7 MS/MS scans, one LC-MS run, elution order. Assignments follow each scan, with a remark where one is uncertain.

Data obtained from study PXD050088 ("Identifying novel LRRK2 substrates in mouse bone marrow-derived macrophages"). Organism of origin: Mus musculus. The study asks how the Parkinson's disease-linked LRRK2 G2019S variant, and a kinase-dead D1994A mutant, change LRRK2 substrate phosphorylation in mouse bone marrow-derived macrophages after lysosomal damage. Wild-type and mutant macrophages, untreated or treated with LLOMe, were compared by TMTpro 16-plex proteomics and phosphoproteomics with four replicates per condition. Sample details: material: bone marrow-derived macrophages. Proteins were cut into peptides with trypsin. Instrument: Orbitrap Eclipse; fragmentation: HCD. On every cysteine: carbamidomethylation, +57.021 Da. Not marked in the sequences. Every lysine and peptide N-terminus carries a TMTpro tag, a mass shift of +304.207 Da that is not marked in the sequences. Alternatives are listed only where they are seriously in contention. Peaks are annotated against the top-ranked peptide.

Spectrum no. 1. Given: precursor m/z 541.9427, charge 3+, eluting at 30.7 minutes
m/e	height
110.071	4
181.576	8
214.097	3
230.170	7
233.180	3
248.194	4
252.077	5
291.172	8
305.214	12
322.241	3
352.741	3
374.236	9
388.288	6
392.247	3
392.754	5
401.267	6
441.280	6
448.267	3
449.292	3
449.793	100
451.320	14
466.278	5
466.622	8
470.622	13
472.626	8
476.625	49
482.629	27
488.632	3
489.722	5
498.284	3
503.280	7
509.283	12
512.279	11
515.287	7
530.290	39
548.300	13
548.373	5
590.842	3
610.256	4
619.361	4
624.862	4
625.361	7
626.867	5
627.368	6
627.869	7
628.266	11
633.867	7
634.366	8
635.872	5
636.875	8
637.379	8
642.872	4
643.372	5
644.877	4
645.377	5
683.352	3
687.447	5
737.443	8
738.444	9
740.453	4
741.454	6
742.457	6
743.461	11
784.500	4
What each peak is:
m/z 305.214: tag ion
m/z 352.741: y3^2
m/z 392.247: b1
m/z 392.754: y4-NH3^2
m/z 401.267: y4^2
m/z 441.280: y5-NH3^2
m/z 448.267: internal PPPR
m/z 449.793: y5^2
m/z 451.320: y1
m/z 509.283: precursor-H3PO4^3
m/z 628.266: b3-H3PO4
m/z 687.447: y3-NH3
m/z 784.500: y4-NH3
Peptide candidates:
1. SS(+79.97)S(+79.97)PPPRK - 75%
2. S(+79.97)SS(+79.97)PPPRK - 15%
These differ only in where the modification sits.

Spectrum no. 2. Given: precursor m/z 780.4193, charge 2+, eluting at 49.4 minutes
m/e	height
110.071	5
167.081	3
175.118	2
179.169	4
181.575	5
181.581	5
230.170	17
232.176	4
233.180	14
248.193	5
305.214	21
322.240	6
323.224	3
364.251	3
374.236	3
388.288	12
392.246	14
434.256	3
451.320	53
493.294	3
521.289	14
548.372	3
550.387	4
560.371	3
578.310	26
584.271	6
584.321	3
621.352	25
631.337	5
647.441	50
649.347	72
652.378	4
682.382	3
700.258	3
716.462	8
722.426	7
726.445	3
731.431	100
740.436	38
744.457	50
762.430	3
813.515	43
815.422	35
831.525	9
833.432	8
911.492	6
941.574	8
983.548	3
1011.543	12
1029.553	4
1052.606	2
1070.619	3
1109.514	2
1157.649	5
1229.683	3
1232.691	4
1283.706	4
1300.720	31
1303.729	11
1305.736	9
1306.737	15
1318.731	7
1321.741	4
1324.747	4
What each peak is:
m/z 305.214: tag ion
m/z 364.251: a1
m/z 392.246: b1
m/z 451.320: y1
m/z 493.294: a2
m/z 521.289: b2
m/z 550.387: y2
m/z 578.310: b3
m/z 621.352: a4
m/z 631.337: b4-H2O
m/z 647.441: y3
m/z 649.347: b4
m/z 716.462: y4-H3PO4
m/z 731.431: precursor-H3PO4^2
m/z 813.515: y5-H3PO4
m/z 815.422: b6-H3PO4
m/z 911.492: y5
m/z 941.574: y7-H3PO4
m/z 1011.543: b8-H3PO4
m/z 1070.619: y8-H3PO4
m/z 1109.514: b8
Peptide candidates:
1. SEGAPS(+79.97)PVK - 99%
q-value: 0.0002 | Residues the ladder does not order: P5-S6

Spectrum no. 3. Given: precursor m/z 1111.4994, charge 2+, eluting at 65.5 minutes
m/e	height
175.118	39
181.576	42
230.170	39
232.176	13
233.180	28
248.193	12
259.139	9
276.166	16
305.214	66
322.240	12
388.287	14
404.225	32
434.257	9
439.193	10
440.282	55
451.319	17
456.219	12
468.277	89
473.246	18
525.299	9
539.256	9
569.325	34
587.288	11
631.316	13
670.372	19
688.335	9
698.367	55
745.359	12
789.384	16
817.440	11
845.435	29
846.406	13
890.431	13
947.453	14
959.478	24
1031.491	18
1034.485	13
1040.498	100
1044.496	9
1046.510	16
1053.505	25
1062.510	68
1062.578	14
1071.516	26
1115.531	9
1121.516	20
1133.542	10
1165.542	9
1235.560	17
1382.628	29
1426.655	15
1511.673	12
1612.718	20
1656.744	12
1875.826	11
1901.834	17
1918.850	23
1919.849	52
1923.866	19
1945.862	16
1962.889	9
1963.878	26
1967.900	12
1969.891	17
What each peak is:
m/z 175.118: y1
m/z 259.139: y2-NH3
m/z 276.166: y2
m/z 305.214: tag ion
m/z 404.225: y3
m/z 440.282: a1
m/z 468.277: b1
m/z 473.246: y4-H3PO4
m/z 569.325: b2
m/z 631.316: y6-H3PO4
m/z 670.372: a3
m/z 698.367: b3
m/z 789.384: y8-H3PO4
m/z 817.440: a4
m/z 845.435: b4
m/z 890.431: y9-H3PO4
m/z 959.478: b5
m/z 1046.510: b6
m/z 1062.510: precursor-H3PO4^2
m/z 1115.531: b7-H2O
m/z 1133.542: b7
m/z 1165.542: y12-H3PO4
m/z 1426.655: y14-H3PO4
m/z 1656.744: y16-H3PO4
Peptide candidates:
1. YTEFNSSTTGTGTS(+79.97)QTR - 98%
Residues the ladder does not order: T8-S14

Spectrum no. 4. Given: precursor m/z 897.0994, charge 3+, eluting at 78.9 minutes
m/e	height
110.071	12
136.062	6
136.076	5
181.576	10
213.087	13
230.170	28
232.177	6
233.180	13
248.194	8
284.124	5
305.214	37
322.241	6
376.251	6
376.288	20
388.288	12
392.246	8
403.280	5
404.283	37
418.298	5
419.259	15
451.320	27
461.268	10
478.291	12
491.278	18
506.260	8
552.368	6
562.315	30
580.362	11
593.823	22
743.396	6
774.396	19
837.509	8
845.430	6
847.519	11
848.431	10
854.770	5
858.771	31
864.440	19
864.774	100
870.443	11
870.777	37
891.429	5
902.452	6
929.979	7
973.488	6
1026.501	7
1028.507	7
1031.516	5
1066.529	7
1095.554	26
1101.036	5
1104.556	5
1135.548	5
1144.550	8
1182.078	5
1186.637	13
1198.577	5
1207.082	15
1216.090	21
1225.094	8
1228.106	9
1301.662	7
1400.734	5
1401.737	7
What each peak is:
m/z 305.214: tag ion
m/z 392.246: b1
m/z 419.259: y4^2
m/z 451.320: y1
m/z 461.268: b2-H2O
m/z 552.368: y2
m/z 593.823: y7^2
m/z 837.509: y4
m/z 864.440: precursor-H3PO4^3
m/z 870.443: y12-NH3^2
m/z 891.429: precursor-NH3^3
m/z 1028.507: y15-H3PO4^2
m/z 1186.637: y7
m/z 1301.662: y8
m/z 1400.734: y9
m/z 1401.737: y9 M+1
Peptide candidates:
1. SSGS(+79.97)ETEQVVDFSDRETK - 40%
2. SS(+79.97)GSETEQVVDFSDRETK - 35%
3. SSGSET(+79.97)EQVVDFSDRETK - 15%
These differ only in where the modification sits.

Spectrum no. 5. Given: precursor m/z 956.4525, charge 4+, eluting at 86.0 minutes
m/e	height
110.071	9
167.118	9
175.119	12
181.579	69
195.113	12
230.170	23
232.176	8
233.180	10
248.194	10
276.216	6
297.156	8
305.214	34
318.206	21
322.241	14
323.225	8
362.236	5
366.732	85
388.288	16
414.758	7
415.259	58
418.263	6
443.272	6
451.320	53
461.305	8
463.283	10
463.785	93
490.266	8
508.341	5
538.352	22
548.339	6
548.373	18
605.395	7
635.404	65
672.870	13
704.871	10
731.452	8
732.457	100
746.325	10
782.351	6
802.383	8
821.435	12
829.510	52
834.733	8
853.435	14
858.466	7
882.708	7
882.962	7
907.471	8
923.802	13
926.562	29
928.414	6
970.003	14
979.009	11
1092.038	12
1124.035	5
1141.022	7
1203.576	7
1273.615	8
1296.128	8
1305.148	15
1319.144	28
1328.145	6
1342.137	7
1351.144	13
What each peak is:
m/z 167.118: internal PP-CO
m/z 195.113: internal PP
m/z 297.156: internal PAQ
m/z 305.214: tag ion
m/z 318.206: y3^2
m/z 366.732: y4^2
m/z 415.259: y5^2
m/z 451.320: y1
m/z 463.785: y6^2
m/z 538.352: y2
m/z 635.404: y3
m/z 704.871: b9^2
m/z 732.457: y4
m/z 829.510: y5
m/z 853.435: b12-H3PO4^2
m/z 926.562: y6
Peptide candidates:
1. M(+15.99)GRFPVREDLS(+79.97)DVT(+79.97)DEDTGPAQPPPPSK - 50%
2. M(+15.99)GRFPVREDLS(+79.97)DVTDEDT(+79.97)GPAQPPPPSK - 40%
These differ only in where the modification sits.

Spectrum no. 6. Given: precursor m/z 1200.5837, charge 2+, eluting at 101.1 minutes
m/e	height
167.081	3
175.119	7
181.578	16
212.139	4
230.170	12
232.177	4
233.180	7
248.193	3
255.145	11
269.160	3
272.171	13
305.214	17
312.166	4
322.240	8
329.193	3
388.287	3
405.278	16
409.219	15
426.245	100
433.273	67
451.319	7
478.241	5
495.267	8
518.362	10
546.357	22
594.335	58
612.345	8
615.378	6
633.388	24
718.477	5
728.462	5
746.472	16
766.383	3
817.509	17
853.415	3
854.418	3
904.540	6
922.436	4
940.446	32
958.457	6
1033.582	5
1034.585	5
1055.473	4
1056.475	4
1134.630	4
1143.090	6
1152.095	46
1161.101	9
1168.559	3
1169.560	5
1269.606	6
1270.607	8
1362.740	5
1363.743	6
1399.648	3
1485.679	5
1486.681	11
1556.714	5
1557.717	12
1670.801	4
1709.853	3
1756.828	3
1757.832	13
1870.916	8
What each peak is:
m/z 175.119: y1
m/z 255.145: y2-NH3
m/z 272.171: y2
m/z 305.214: tag ion
m/z 312.166: y3-NH3
m/z 329.193: y3
m/z 405.278: a1
m/z 409.219: y4-NH3
m/z 426.245: y4
m/z 433.273: b1
m/z 495.267: y5-H3PO4
m/z 518.362: a2
m/z 546.357: b2
m/z 594.335: y6-H3PO4
m/z 615.378: b3-H2O
m/z 633.388: b3
m/z 718.477: a4
m/z 728.462: b4-H2O
m/z 746.472: b4
m/z 766.383: y8-H3PO4
m/z 817.509: b5
m/z 853.415: y9-H3PO4
m/z 854.418: y9-H3PO4 M+1
m/z 904.540: b6
m/z 940.446: y10-H3PO4
m/z 1033.582: b7
m/z 1034.585: b7 M+1
m/z 1055.473: y11-H3PO4
m/z 1056.475: y11-H3PO4 M+1
m/z 1134.630: b8
m/z 1168.559: y12-H3PO4
m/z 1269.606: y13-H3PO4
m/z 1270.607: y13-H3PO4 M+1
m/z 1362.740: b10
m/z 1363.743: b10 M+1
m/z 1485.679: y15-H3PO4
m/z 1556.714: y16-H3PO4
m/z 1756.828: y18-H3PO4
Peptide candidates:
1. QISLASETLDSSGDVS(+79.97)PGPR - 98%
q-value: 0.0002 | Residues the ladder does not order: L9-D10, S11-S16

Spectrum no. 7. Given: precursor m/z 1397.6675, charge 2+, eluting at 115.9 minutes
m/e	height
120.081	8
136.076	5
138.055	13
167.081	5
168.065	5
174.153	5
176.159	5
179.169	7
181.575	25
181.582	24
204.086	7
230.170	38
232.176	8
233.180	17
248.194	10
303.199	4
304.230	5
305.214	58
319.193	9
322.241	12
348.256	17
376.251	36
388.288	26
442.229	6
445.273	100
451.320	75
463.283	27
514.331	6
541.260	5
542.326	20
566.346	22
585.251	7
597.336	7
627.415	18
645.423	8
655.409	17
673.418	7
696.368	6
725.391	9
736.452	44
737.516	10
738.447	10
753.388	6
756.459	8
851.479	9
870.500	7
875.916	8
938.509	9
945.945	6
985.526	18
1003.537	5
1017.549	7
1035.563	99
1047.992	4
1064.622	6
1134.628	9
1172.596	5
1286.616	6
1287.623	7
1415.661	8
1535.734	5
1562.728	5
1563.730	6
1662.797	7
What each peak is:
m/z 120.081: imm. F
m/z 305.214: tag ion
m/z 348.256: a1
m/z 376.251: b1
m/z 445.273: b2-H3PO4
m/z 451.320: y1
m/z 541.260: internal PITND
m/z 542.326: b3-H3PO4
m/z 566.346: y2
m/z 585.251: internal PSDGLD
m/z 655.409: b4-H3PO4
m/z 725.391: a4
m/z 736.452: y4
m/z 753.388: b4
m/z 756.459: b5-H3PO4
m/z 851.479: y5
m/z 870.500: b6-H3PO4
m/z 938.509: y6
m/z 985.526: b7-H3PO4
m/z 1017.549: y7-H2O
m/z 1035.563: y7
m/z 1134.628: y8
m/z 1286.616: b10-H3PO4
m/z 1287.623: b10-H3PO4 M+1
m/z 1415.661: b11-H3PO4
m/z 1562.728: b12-H3PO4
m/z 1563.730: b12-H3PO4 M+1
Peptide candidates:
1. AS(+79.97)PITNDGEDEFVPSDGLDK - 95%
Residues the ladder does not order: S2-I4, T5-F12, G17-L18